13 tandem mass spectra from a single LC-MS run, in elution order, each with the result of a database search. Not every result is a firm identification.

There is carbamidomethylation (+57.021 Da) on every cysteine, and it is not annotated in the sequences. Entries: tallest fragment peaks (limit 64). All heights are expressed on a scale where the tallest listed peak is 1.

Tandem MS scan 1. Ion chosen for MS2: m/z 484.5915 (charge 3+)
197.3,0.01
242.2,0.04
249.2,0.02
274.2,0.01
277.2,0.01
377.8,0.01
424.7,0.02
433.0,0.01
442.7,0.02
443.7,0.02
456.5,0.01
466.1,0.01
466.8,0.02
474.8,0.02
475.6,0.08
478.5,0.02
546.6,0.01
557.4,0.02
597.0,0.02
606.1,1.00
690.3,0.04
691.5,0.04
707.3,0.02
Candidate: IKPAGHEDSGVVSR
P(correct): 0.80
Precursor neutral mass: 1450.753 Da
Peaks accounted for: {"y12^2": 606.1, "b2": 242.2}

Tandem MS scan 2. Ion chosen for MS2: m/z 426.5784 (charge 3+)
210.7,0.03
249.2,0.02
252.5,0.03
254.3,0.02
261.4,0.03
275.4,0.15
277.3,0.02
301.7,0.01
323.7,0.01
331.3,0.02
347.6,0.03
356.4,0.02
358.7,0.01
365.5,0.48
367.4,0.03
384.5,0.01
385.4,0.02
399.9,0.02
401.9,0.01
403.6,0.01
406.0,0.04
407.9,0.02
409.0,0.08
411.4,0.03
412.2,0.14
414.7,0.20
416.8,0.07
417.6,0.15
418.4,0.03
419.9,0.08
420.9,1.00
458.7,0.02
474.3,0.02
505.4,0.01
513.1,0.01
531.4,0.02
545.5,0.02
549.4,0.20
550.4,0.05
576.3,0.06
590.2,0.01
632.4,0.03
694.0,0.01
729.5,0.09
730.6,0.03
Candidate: PRPPTPSTLPSK
P(correct): 0.99
Formula: C57H96N16O17
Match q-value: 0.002
Precursor neutral mass: 1276.713 Da
Order not shown by the fragments: P1-T5, L9-K12
Peaks accounted for: {"y5": 545.5, "y6": 632.4, "y7": 729.5, "y7^2": 365.5, "b5": 549.4, "b5^2": 275.4, "b7^2": 367.4, "b8^2": 417.6, "b8-H2O^2": 409.0, "precursor-H2O^3": 420.9, "b5 isotope": 550.4, "y7 isotope": 730.6}

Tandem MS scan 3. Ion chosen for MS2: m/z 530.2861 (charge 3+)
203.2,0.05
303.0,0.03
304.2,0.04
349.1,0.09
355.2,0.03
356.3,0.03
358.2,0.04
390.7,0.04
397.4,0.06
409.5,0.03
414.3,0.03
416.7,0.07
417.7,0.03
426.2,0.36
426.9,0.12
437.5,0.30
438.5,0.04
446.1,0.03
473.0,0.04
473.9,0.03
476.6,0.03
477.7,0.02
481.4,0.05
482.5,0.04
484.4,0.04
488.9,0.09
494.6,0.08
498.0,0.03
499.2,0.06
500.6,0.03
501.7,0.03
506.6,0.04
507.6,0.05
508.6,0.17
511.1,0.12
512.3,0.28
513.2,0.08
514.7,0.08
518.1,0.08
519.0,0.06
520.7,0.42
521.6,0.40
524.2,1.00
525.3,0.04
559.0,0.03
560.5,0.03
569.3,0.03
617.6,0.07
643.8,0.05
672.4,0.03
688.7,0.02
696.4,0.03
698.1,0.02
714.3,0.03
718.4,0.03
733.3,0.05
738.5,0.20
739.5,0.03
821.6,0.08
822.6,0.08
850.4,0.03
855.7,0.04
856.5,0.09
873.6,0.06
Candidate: SGTGPKPIPGQNVTVH
P(correct): 0.35
Precursor neutral mass: 1587.836 Da
Peaks accounted for: {"y3": 356.3, "y5": 569.3, "y6^2": 349.1, "y8^2": 426.2, "b4": 303.0, "b8": 738.5, "b11^2": 511.1, "precursor-H2O^3": 524.2, "b8 isotope": 739.5}

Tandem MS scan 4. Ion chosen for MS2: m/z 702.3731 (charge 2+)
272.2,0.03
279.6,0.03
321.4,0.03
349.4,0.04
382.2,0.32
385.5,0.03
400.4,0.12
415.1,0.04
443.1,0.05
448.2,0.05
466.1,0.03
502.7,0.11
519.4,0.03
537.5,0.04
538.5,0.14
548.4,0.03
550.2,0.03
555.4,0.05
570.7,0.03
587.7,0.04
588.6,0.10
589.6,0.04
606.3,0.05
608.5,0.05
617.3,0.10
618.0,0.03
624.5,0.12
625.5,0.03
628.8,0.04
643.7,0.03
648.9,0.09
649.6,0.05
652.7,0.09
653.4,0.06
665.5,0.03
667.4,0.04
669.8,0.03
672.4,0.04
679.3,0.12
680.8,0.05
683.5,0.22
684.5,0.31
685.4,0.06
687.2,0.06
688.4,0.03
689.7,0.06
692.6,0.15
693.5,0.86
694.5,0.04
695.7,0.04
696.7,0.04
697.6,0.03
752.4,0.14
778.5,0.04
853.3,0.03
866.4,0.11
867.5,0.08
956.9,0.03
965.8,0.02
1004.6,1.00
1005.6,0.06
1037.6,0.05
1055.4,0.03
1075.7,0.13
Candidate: GLGTAPEATSAVTTK
P(correct): 0.99
Formula: C59H102N16O23
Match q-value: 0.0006
Precursor neutral mass: 1402.732 Da
Order not shown by the fragments: G1-L2, G3-T4, P6-E7, A8-T9, T13-K15
Peaks accounted for: {"y3": 349.4, "y4": 448.2, "y5": 519.4, "y6": 606.3, "y8": 778.5, "y10": 1004.6, "y10^2": 502.7, "y11": 1075.7, "y11^2": 538.5, "y13^2": 617.3, "b5": 400.4, "b5-H2O": 382.2, "b8-H2O": 679.3, "b12-H2O": 1037.6, "precursor-H2O^2": 693.5, "y10 isotope": 1005.6}

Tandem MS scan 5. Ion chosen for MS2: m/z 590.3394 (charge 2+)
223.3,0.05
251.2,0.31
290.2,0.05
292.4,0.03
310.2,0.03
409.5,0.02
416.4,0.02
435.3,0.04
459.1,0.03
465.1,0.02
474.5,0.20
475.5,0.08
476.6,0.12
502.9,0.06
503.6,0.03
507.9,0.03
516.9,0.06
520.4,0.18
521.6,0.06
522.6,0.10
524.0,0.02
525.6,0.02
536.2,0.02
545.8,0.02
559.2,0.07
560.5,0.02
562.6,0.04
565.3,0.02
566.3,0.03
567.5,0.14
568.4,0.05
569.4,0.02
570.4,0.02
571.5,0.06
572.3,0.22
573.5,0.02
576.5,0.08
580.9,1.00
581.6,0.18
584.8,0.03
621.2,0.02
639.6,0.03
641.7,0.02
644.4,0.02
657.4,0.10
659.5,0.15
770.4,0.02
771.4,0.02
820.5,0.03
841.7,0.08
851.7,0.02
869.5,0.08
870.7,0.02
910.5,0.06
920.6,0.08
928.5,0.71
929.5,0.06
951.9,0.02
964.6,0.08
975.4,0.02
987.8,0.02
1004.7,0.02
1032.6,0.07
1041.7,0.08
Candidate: HLSALHPIYK at M+1
P(correct): 0.99
Formula: C56H87N15O13
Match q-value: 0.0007
Precursor neutral mass: 1178.664 Da (M+1 peak)
Order not shown by the fragments: S3-A4, P7-I8
Peaks accounted for: {"y4": 520.4, "y5": 657.4, "y6": 770.4, "y8": 928.5, "y9": 1041.7, "b2": 251.2, "b5": 522.6, "b6": 659.5, "b8": 869.5, "b9": 1032.6, "y8-H2O": 910.5, "a2": 223.3, "precursor-H2O^2": 580.9, "b8 isotope": 870.7, "y8 isotope": 929.5}

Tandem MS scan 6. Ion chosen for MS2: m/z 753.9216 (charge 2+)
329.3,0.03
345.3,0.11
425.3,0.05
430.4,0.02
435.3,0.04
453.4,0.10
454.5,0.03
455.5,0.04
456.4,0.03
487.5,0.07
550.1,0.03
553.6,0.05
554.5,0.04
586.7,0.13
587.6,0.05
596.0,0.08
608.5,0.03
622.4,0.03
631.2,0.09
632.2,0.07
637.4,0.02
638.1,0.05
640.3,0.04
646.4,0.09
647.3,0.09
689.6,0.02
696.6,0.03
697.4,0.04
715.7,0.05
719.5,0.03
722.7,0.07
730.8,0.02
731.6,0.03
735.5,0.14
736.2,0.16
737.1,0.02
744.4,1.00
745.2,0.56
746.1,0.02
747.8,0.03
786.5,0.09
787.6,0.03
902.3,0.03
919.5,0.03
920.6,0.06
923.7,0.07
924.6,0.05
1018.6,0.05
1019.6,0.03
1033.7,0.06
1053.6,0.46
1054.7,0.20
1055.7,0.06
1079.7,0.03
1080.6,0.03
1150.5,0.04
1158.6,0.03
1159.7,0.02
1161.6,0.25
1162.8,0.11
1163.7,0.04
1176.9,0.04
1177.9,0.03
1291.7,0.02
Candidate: ITTHPLQELQPTK at M+1
P(correct): 0.99
Formula: C67H112N18O21
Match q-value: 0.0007
Precursor neutral mass: 1505.829 Da (M+1 peak)
Order not shown by the fragments: I1-T2, T3-H4, P5-Q7, P11-K13
Peaks accounted for: {"y3": 345.3, "y6": 715.7, "y9": 1053.6, "y11": 1291.7, "y11^2": 646.4, "b4": 453.4, "b8": 920.6, "b9": 1033.7, "b10": 1161.6, "b4-H2O": 435.3, "a4": 425.3, "y5 or y10-H2O^2": 586.7, "precursor-H2O^2": 744.4, "b4 isotope": 454.5, "y9 isotope": 1054.7, "b10 isotope": 1162.8}

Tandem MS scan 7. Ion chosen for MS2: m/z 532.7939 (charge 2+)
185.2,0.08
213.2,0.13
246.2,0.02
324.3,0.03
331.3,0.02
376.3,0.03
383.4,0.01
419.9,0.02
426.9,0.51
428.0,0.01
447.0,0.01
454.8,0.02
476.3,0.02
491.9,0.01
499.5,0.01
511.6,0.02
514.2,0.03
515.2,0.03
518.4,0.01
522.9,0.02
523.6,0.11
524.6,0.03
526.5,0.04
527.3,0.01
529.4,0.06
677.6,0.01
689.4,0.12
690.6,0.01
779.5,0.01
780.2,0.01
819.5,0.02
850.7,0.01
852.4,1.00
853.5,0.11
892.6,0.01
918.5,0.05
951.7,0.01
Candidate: LVYCPSVVK
P(correct): 0.99
Formula: C49H81N11O13S
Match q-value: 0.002
Precursor neutral mass: 1063.573 Da
Order not shown by the fragments: P5-V7
Peaks accounted for: {"y2": 246.2, "y5": 529.4, "y6": 689.4, "y7": 852.4, "y7^2": 426.9, "y8^2": 476.3, "b2": 213.2, "b3": 376.3, "b7": 819.5, "b8": 918.5, "a2": 185.2, "precursor-H2O^2": 523.6, "y6 isotope": 690.6, "y7 isotope": 853.5}

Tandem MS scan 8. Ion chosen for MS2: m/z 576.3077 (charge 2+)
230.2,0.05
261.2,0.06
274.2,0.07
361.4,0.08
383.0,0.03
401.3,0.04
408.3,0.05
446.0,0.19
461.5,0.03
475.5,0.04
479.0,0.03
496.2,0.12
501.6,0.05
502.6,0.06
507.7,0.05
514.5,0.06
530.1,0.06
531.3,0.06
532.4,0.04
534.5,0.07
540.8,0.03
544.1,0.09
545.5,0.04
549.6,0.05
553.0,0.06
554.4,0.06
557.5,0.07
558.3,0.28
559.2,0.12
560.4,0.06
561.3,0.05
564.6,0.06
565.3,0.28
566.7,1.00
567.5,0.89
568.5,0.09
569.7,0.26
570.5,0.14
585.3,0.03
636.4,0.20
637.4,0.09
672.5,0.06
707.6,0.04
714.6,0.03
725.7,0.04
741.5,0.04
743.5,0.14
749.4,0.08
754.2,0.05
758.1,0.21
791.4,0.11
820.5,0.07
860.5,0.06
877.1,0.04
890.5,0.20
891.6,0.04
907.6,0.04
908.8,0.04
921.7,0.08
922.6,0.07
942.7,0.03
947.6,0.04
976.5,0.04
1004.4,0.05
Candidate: FIM[+15.9949]ANGNLVR at M+1
P(correct): 0.99
Formula: C50H83N15O14S
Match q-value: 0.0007
Precursor neutral mass: 1150.601 Da (M+1 peak)
Order not shown by the fragments: F1-I2, G6-L8
Peaks accounted for: {"y2": 274.2, "y5": 558.3, "y6": 672.5, "y7": 743.5, "y8": 890.5, "y8^2": 446.0, "b2": 261.2, "b3": 408.3, "b9": 976.5, "b8-NH3": 860.5, "a5": 565.3, "precursor-H2O^2": 566.7, "y5 isotope": 559.2, "y8 isotope": 891.6}

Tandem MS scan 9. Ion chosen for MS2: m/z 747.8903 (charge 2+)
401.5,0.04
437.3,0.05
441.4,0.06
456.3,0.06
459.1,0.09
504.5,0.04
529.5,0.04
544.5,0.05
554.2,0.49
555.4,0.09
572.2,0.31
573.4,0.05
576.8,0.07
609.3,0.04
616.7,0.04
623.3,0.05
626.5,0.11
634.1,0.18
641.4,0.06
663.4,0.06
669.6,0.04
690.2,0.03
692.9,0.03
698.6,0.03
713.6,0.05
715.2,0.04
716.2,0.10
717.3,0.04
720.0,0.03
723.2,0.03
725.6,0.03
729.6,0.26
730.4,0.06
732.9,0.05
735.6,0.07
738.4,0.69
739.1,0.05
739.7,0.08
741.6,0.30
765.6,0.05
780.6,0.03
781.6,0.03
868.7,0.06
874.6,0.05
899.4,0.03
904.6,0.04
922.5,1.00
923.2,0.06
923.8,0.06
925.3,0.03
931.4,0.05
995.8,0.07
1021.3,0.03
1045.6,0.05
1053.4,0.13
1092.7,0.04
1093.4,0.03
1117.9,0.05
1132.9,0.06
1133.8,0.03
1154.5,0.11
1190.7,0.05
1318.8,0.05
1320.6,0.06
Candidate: LIITMPSSM[+15.9949]SLER at M+1
P(correct): 0.99
Formula: C63H112N16O21S2
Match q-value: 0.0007
Precursor neutral mass: 1493.766 Da (M+1 peak)
Order not shown by the fragments: P6-M9, S10-L11, E12-R13
Peaks accounted for: {"y4": 504.5, "y8": 922.5, "y9": 1053.4, "y10": 1154.5, "b4": 441.4, "b5": 572.2, "b11": 1190.7, "b5-H2O": 554.2, "a6": 641.4, "y11^2 or y5-NH3": 634.1, "b5-H2O isotope": 555.4, "b5 isotope": 573.4}

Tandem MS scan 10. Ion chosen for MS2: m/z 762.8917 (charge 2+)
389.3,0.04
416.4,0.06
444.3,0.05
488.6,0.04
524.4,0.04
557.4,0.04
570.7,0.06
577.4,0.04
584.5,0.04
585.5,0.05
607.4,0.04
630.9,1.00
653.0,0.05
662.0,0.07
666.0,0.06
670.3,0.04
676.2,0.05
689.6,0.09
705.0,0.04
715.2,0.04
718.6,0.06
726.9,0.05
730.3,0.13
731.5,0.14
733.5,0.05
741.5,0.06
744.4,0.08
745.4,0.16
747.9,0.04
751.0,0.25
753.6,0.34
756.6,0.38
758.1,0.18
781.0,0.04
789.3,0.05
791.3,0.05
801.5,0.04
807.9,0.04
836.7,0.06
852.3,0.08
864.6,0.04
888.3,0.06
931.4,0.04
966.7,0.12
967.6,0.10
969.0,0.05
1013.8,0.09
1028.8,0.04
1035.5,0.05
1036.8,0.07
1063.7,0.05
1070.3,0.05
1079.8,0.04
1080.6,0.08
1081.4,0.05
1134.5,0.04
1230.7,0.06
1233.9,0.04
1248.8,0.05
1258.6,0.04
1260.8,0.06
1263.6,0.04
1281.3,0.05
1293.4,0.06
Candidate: unidentified
Precursor neutral mass: 1523.769 Da

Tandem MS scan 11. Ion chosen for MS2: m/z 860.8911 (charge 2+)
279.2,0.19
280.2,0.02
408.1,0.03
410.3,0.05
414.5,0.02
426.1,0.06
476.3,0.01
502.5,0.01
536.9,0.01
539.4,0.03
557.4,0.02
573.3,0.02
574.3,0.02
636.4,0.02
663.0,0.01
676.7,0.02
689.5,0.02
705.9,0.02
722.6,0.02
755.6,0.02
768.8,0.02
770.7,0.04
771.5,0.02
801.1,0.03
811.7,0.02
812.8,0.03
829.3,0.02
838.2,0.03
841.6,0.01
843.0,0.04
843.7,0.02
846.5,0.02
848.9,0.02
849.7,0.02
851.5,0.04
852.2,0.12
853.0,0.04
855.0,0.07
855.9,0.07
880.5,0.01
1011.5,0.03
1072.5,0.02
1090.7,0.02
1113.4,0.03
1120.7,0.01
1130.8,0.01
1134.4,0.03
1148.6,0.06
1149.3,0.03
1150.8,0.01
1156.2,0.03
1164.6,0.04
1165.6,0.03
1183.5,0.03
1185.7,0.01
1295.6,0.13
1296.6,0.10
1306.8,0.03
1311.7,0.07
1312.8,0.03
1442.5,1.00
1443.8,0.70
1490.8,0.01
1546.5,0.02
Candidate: LFM[+15.9949]LDYHDIFMPY
P(correct): 0.90
Also possible: LFMLDYHDIFM[+15.9949]PY [0.10]
Same sequence; the site is what is uncertain.
Formula: C83H113N15O21S2
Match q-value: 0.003
Precursor neutral mass: 1719.768 Da
Order not shown by the fragments: L1-I9, P12-Y13
Peaks accounted for, assuming the first: {"y2": 279.2, "y3": 410.3, "y4": 557.4, "b9": 1164.6, "b10": 1311.7, "b11": 1442.5, "y4-H2O": 539.4, "y10-H2O": 1295.6, "precursor-H2O^2": 852.2, "b9 isotope": 1165.6, "y10-H2O isotope": 1296.6, "b10 isotope": 1312.8}

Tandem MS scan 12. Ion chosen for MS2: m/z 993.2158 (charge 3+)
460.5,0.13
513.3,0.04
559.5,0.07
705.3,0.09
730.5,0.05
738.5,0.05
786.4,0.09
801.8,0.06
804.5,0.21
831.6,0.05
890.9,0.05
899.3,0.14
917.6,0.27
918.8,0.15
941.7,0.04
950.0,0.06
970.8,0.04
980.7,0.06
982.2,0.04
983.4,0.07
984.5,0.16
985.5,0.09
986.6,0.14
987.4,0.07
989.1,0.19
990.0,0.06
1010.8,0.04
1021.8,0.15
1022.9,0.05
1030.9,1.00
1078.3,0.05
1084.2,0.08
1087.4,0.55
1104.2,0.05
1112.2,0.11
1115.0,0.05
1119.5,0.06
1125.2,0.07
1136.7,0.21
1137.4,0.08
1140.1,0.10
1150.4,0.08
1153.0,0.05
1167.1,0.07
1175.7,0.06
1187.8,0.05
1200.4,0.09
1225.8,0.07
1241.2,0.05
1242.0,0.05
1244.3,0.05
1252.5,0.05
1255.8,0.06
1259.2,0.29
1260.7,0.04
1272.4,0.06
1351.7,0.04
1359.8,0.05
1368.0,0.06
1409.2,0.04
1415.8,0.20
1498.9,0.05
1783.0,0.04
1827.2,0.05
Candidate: LSYDLIVLPGGLGGAQTFANSETLVSLLK at M+1
P(correct): 0.90
Formula: C136H222N32O42
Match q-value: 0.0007
Precursor neutral mass: 2976.626 Da (M+1 peak)
Order not shown by the fragments: L1-I6, G10-L24, S26-L28
Peaks accounted for: {"y4": 460.5, "y5": 559.5, "y20^2": 982.2, "y21^2": 1030.9, "y22^2": 1087.4, "y23^2": 1136.7, "b6": 705.3, "b7": 804.5, "b8": 917.6, "b25^2": 1259.2, "b28^2": 1415.8, "y21-H2O^2": 1021.8, "y22-H2O^2": 1078.3, "b7-H2O": 786.4, "a9": 986.6, "b8 isotope": 918.8}

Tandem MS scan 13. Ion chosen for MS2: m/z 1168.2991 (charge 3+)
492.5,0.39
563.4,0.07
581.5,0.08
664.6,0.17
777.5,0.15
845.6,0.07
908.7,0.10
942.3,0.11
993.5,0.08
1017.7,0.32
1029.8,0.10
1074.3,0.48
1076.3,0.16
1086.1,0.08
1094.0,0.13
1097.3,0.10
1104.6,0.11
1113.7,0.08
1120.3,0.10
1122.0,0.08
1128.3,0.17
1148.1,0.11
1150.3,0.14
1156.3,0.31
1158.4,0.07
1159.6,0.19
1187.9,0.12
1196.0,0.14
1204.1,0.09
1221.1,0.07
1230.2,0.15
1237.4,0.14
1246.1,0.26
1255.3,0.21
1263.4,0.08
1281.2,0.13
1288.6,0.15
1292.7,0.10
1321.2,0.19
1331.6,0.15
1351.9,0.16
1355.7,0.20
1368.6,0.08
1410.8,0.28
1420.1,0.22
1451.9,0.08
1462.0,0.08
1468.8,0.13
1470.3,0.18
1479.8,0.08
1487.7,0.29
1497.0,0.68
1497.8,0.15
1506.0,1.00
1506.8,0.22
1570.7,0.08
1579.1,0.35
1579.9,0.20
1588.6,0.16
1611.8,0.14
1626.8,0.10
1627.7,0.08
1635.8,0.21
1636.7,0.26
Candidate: NVLDVNSVTSVGGIIGQGLDLVGSTLDTLTAFLGR at M+1
P(correct): 0.90
Formula: C153H257N41O52
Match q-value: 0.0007
Precursor neutral mass: 3501.875 Da (M+1 peak)
Order not shown by the fragments: N1-L3, D4-V8, T9-S10, G12-I14, G16-V22, T25-L26, D27-T28, L33-R35
Peaks accounted for: {"y4": 492.5, "y5": 563.4, "y6": 664.6, "y7": 777.5, "y9": 993.5, "y13": 1351.9, "y20^2": 1017.7, "y21^2": 1074.3, "y24^2": 1187.9, "y25^2": 1237.4, "y27^2": 1331.6, "y32^2": 1588.6, "b10": 1029.8, "b14": 1355.7, "b15": 1468.8, "b22^2": 1076.3, "b23^2": 1104.6, "b24^2": 1148.1, "b26^2": 1255.3, "b29^2": 1420.1, "b30^2": 1470.3, "b31^2": 1506.0, "b32^2": 1579.1, "y22-H2O^2": 1122.0, "b15-NH3": 1451.9, "b31-H2O^2": 1497.0, "b32-H2O^2": 1570.7}

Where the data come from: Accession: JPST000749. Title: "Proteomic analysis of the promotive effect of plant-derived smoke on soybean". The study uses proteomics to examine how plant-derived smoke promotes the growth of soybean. Conditions of this sample: organism: Glycine max (soybean). Peptides were generated by digestion with trypsin. Instrument of acquisition: LTQ Orbitrap. Fragment masses are of low resolution, good to about 0.5 m/z.